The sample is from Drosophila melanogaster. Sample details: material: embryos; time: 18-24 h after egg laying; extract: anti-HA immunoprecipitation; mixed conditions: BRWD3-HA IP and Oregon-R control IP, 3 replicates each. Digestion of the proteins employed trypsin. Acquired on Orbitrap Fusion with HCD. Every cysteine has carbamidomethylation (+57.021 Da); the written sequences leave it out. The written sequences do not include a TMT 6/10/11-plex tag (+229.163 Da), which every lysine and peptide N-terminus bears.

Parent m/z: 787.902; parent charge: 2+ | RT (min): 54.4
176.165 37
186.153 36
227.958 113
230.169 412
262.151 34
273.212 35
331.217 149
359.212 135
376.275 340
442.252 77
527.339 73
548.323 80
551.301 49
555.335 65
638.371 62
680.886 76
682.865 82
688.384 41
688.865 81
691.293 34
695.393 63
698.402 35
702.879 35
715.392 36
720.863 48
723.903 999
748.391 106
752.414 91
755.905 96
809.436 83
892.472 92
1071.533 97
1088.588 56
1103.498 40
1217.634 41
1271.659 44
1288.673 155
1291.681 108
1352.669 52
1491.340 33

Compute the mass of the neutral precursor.
The neutral mass is 1573.789 Da, from (m/z − 1.00728) × 2.

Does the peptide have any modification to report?
Yes, it is modified: oxidation on M2 and oxidation on M4.

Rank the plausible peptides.
EM[Oxidation]LM[Oxidation]NFGDK (99%)

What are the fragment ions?
376.275 → y1
548.323 → y3
695.393 → y4
809.436 → y5
359.212 → b1
892.472 → y6-64
442.252 → b2-64
555.335 → b3-64
331.217 → a1
755.905 → prec-64^2
230.169 → tag ion